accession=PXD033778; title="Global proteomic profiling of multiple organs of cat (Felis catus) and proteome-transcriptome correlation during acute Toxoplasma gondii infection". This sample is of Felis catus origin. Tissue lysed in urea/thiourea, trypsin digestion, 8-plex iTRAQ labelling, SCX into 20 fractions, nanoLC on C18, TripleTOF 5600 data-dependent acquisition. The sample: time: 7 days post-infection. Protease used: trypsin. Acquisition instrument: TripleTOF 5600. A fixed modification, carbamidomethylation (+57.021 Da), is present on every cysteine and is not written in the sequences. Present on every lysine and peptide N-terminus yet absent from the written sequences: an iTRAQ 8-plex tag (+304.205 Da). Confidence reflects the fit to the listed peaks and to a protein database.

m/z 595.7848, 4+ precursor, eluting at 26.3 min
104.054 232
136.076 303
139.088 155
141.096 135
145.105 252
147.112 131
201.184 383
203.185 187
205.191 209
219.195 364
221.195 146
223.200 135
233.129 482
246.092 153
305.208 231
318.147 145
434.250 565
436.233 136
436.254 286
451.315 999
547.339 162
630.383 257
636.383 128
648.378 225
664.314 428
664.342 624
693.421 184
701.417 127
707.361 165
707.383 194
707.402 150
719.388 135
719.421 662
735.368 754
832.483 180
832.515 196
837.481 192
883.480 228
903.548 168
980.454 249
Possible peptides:
1. MGGGGAMNMGDPYGSGGQK - strong
Monoisotopic mass: 2379.1231 Da; Error: -5.5 ppm; Intensity explained: 38%; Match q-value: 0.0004; Protein match: RRM domain-containing protein (SFPQ, A0ABI7ZG06); Residues: 606-624; Taxon: Felis catus; Precursor neutral mass: 2379.110 Da; Order taken from the database: M7-N8, M9-Y13, G14-S15, G16-Q18
Matched peaks:
* 451.315 = y1
* 735.368 = b6
* 664.342 = b5
* 136.076 = immonium Y
* 436.254 = b1
* 980.454 = b8
* 104.054 = immonium M
* 707.383 = a6
* 837.481 = y6
* 693.421 = y4
* 318.147 = internal PYG